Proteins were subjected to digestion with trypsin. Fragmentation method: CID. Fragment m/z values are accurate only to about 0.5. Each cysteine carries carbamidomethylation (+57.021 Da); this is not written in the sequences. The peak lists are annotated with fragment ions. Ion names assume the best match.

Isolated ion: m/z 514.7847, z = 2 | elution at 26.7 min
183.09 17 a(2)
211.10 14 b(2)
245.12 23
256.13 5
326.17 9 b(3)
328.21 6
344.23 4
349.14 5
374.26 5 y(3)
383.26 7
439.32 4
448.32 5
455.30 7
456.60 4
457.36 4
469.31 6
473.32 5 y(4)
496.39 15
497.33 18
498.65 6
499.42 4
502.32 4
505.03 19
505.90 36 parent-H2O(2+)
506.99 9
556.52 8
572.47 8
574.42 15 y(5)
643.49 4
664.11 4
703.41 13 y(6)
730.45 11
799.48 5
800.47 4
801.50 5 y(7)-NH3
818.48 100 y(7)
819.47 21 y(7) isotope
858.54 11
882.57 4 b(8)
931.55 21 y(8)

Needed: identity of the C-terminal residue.
That is lysine (K).

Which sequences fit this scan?
PLDETVNLK
ID confidence: 0.99

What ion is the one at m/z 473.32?
At m/z 473.32 the ion is y(4), which denotes the last 4 residues (VNLK), charge 1+.

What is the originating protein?
ATP-dependent zinc metalloprotease FtsH (ftsH, P37476), residues 348 to 356.

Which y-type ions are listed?
y3, y4, y5, y6, y7 and y8.

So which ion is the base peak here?
That peak, m/z 818.48, is y(7): the last 7 residues (DETVNLK), charge 1+.